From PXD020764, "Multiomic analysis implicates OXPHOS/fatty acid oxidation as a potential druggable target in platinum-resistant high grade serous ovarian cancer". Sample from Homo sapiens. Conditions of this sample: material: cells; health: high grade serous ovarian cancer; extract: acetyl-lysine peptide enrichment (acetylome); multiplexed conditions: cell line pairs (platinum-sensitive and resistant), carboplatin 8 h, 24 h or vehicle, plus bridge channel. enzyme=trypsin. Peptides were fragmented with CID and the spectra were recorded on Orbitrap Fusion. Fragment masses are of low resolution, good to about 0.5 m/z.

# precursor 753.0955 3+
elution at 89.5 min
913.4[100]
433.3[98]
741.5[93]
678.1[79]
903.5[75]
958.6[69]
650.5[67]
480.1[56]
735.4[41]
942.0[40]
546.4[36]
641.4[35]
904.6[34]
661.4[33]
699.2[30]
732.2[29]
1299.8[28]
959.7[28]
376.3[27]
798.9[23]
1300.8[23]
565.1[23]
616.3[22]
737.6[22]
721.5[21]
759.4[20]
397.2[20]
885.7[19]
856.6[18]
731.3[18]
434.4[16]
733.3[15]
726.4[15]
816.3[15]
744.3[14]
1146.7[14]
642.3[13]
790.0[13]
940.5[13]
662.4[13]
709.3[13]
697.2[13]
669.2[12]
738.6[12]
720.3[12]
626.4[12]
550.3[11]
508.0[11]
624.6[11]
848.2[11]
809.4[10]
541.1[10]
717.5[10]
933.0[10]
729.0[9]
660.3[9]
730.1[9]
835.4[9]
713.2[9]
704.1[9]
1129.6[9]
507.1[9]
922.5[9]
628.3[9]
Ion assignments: 376.3 -> y1 | 433.3 -> y2 | 434.4 -> y2 isotope | 480.1 -> y7++ | 546.4 -> y3 | 565.1 -> y8++ or b9++ | 641.4 -> b10-H2O++ | 650.5 -> b10++ | 660.3 -> b4 | 661.4 -> y4 | 662.4 -> y4 isotope | 678.1 -> y10++ | 699.2 -> b11++ | 721.5 -> y11++ | 759.4 -> b5 | 790.0 -> b13-H2O++ | 798.9 -> b13++ | 856.6 -> b14++ | 903.5 -> b7 | 904.6 -> b7 isotope | 913.4 -> b15++ | 942.0 -> b16++ | 958.6 -> y7 | 959.7 -> y7 isotope | 1129.6 -> b9 | 1299.8 -> b10 | 1300.8 -> b10 isotope
Possible identities:
1) [+229.1629]-LESTVGSPEK[+42.0106]PLSDLGK[+229.1629] (confident)
Mods: a TMT 6/10/11-plex tag on the N-terminus, acetylation on K10 and a TMT 6/10/11-plex tag on K17; Calculated monoisotopic mass: 2256.2619 Da; Precursor mass error: +1.2 ppm; Share of listed intensity explained: 63%; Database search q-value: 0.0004; Residues the ladder does not order: L1-T4, P8-E9, L12-S13